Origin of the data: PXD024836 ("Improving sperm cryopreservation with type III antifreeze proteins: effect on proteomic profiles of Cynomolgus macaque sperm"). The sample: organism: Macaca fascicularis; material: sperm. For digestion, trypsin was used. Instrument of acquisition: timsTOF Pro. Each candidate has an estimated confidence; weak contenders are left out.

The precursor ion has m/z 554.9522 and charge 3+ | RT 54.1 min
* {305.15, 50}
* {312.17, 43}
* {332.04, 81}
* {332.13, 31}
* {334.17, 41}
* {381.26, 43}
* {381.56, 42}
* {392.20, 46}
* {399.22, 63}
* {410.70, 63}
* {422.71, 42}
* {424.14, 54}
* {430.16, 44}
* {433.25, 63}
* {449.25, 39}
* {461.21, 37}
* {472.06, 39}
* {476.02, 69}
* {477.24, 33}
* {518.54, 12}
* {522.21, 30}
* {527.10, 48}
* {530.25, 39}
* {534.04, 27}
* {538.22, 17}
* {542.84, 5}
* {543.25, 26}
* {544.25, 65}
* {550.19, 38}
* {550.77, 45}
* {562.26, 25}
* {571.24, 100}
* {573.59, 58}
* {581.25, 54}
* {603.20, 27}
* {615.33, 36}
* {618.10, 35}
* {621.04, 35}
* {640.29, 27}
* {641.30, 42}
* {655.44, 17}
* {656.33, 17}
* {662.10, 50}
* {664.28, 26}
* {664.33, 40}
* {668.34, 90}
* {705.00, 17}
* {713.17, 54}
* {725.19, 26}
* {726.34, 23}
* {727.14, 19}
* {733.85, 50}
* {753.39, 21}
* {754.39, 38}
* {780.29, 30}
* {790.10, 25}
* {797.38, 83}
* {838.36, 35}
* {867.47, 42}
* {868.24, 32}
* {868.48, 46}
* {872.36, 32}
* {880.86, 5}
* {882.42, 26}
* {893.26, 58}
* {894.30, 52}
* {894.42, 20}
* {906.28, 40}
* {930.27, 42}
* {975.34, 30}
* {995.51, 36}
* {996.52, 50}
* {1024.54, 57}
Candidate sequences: {"PLEHYILELQDHR": 0.70}
Measured neutral mass: 1661.835 Da
Fragment ions: 312.17 (y2); 449.25 (a4); 477.24 (b4); 538.22 (y4-NH3); 640.29 (b5); 668.34 (y5); 753.39 (b6); 797.38 (y6); 995.51 (b8)